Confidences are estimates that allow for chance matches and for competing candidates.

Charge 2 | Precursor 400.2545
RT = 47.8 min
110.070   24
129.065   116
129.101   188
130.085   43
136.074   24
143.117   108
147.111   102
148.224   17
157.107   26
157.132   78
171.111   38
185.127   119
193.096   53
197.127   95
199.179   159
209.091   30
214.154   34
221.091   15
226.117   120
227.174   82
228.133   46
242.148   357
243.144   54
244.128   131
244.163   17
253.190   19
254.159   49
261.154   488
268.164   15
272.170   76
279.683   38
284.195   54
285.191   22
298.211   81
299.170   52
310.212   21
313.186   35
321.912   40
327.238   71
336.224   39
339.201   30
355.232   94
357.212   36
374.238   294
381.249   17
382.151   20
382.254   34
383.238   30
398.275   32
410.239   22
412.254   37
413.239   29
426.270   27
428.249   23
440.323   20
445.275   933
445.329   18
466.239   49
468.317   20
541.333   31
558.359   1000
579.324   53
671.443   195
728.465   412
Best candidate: AGLLALNK
Conf.: firm
Also possible: -
Chemical formula: C36H66N10O10
Calculated mass: 798.4963 Da
Peak identities: {"147.111": "y1", "261.154": "y2", "374.238": "y3", "445.275": "y4", "558.359": "y5", "279.683": "y5 2+", "671.443": "y6", "336.224": "y6 2+", "728.465": "y7", "129.065": "b2", "242.148": "b3", "355.232": "b4", "426.270": "b5", "129.101": "y1-H2O", "130.085": "y1-NH3", "243.144": "y2-H2O", "244.128": "y2-NH3", "357.212": "y3-NH3", "428.249": "y4-NH3", "541.333": "y5-NH3", "214.154": "a3", "327.238": "a4", "398.275": "a5", "143.117": "internal GL-CO", "157.132": "internal LA-CO", "171.111": "internal GL", "185.127": "internal LA", "199.179": "internal LL-CO", "227.174": "internal LL", "228.133": "internal LN", "284.195": "internal GLL", "298.211": "internal LLA", "299.170": "internal ALN", "412.254": "internal LALN"}

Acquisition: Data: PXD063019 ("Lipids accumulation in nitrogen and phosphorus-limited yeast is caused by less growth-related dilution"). Species listed for the study: Yarrowia lipolytica and Rhodotorula toruloides. Sample details: strain: IFO0880; material: cells; method: label-free data-dependent acquisition, Orbitrap Fusion Lumos. Protein cleavage by trypsin. MS/MS fragmentation: HCD.